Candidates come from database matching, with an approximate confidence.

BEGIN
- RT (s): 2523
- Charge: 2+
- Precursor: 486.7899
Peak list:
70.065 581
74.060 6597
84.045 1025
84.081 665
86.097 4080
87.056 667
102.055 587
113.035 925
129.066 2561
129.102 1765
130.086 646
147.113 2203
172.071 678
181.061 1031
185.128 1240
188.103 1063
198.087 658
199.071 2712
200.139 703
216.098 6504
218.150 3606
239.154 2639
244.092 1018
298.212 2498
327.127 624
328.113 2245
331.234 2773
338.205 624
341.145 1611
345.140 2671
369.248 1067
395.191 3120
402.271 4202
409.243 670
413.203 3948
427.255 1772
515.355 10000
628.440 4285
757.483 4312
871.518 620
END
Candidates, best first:
- TNEILALAK, 0.99
PTMs: none
Formula: C43H77N11O14
Calculated monoisotopic mass: 971.5651 Da
Mass error: +0.1 ppm
Matched intensity: 80%
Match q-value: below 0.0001
Residues whose order the peaks leave open: none
What each peak is: 147.113 y1, 218.150 y2, 331.234 y3, 402.271 y4, 515.355 y5, 628.440 y6, 757.483 y7, 871.518 y8, 216.098 b2, 345.140 b3, 129.102 y1-18, 130.086 y1-17, 200.139 y2-18, 198.087 b2-18, 199.071 b2-17, 327.127 b3-18, 328.113 b3-17, 74.060 a1, 188.103 a2, 185.128 internal-LA, 244.092 internal-NE, 298.212 internal-ILA, 369.248 internal-LALA, 427.255 internal-EILA, 84.045 imm(E-18), 84.081 imm(K-17), 86.097 imm(L/I), 87.056 imm(N), 102.055 imm(E)

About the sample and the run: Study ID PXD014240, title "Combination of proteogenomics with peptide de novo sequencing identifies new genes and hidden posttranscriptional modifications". The sample was taken from Sordaria macrospora. Recorded for this sample: strain: R19027 (wild type); genotype: wild type; genome: PRJNA391581; material: mycelium; time: 7 days; medium: BMM liquid medium; method: trypsin digestion, pH 8. Proteins were cut into peptides with trypsin.